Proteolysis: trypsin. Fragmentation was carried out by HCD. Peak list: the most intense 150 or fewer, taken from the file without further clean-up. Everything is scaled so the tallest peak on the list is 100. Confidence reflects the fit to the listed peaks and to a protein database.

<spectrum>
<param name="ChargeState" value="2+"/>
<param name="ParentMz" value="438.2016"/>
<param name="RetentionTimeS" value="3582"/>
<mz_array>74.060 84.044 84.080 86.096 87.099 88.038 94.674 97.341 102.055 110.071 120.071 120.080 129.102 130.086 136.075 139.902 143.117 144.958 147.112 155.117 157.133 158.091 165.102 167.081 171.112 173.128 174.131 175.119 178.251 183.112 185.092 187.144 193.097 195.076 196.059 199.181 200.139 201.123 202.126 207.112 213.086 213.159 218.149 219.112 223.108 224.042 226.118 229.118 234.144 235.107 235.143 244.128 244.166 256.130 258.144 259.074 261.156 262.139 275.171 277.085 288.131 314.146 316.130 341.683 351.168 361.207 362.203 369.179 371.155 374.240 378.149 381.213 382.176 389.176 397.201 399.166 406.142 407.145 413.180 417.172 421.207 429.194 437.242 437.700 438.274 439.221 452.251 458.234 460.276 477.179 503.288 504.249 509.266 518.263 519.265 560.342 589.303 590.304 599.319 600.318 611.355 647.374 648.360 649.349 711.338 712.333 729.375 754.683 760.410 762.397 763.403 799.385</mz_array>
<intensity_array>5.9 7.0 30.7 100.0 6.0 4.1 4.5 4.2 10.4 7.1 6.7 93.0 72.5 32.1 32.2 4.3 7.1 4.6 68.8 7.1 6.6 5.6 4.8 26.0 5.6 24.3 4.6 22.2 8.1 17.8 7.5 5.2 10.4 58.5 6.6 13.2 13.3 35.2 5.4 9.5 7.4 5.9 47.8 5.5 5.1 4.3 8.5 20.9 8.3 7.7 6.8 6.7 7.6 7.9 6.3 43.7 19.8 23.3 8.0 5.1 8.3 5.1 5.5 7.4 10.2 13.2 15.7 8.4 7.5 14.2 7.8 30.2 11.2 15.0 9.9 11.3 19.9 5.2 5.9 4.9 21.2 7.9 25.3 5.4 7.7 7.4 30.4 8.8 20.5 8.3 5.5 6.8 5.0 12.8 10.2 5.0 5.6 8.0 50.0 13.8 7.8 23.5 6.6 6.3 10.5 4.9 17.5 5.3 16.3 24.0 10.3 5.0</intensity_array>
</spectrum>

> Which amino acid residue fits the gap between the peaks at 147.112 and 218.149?
Peak-to-peak difference 71.037; matches alanine (A), residue mass 71.037.

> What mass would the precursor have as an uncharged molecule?
Computed: 874.389 Da. Method: (m/z − 1.00728) × 2.

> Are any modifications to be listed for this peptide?
Yes, the peptide has oxidation on M2.

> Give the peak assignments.
147.112: y_1 +K; 218.149: y_2 +A; 381.213: y_3 +Y; 452.251: y_4 +A; 599.319: y_5 +F; 277.085: b_2 +EM[Oxidation]; 129.102: y_1-H2O; 130.086: y_1-NH3; 200.139: y_2-H2O; 201.123: y_2-NH3; 213.086: b_2-CH4SO; 259.074: b_2-H2O; 406.142: b_3-H2O; 477.179: b_4-H2O; 102.055: a_1; 429.194: precursor-H2O++; 382.176: internal FAY; 84.044: immonium E-H2O; 84.080: immonium K-NH3; 120.080: immonium F; 136.075: immonium Y; 202.126: y_2-NH3 M+1; 407.145: b_3-H2O M+1; 600.318: y_5 M+1

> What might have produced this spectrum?
EM[Oxidation]FAYAK (prob. 0.99)

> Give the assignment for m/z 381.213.
m/z 381.213, ion y_3, the last 3 residues (YAK), charge 1+.

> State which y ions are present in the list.
y1, y2, y3, y4 and y5.

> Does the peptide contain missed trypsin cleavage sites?
No missed sites.

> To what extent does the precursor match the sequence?
Expected m/z 438.2020; deviation -1.0 ppm.